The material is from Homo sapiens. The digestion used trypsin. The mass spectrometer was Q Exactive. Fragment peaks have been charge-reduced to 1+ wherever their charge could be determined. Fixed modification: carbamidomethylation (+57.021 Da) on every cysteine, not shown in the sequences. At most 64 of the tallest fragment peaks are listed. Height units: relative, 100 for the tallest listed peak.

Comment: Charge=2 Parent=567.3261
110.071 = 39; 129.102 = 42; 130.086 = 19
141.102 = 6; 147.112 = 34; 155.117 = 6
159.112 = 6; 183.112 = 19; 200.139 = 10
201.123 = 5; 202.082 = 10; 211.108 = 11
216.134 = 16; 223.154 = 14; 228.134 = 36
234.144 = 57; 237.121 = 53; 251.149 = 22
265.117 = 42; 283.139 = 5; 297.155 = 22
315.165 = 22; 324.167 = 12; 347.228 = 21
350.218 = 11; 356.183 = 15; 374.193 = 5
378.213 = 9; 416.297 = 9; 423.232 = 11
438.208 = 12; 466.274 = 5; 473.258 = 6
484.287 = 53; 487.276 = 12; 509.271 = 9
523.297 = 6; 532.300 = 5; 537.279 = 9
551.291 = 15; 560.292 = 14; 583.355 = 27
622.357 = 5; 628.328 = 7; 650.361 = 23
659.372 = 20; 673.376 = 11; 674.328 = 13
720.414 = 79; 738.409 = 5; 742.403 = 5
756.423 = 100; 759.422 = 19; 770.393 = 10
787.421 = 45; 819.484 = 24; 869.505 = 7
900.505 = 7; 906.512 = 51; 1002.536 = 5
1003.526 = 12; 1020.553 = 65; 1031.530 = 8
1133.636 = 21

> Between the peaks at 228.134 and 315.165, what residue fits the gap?
The match is serine (S): gap 87.031, residue mass 87.032.

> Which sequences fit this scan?
INSVHVHISK (prob. 0.99)

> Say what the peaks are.
147.11 [y1 +K], 234.14 [y2 +S], 347.23 [y3 +I], 484.29 [y4 +H], 583.36 [y5 +V], 720.41 [y6 +H], 819.48 [y7 +V], 906.51 [y8 +S], 1020.55 [y9 +N], 228.13 [b2 +IN], 315.17 [b3 +S], 551.29 [b5 +VH], 650.36 [b6 +V], 787.42 [b7 +H], 900.51 [b8 +I], 129.10 [y1-H2O], 130.09 [y1-NH3], 216.13 [y2-H2O], 466.27 [y4-H2O], 1002.54 [y9-H2O], 1003.53 [y9-NH3], 211.11 [b2-NH3], 297.16 [b3-H2O], 770.39 [b7-NH3], 200.14 [a2], 523.30 [a5], 759.42 [a7], 1133.64 [prec], 183.11 [internal-IS-H2O], 201.12 [internal-IS], 202.08 [internal-NS], 223.15 [internal-HI-CO], 251.15 [internal-HI], 324.17 [internal-SVH], 350.22 [internal-VHI], 374.19 [internal-HVH], 423.23 [internal-SVHV], 438.21 [internal-NSVH], 473.26 [internal-VHVH], 487.28 [internal-HVHI], 110.07 [immonium H]

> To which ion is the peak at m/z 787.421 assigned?
It is b7 at m/z 787.421: the first 7 residues (INSVHVH), charge 1+.

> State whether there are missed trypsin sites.
Missed sites: 0.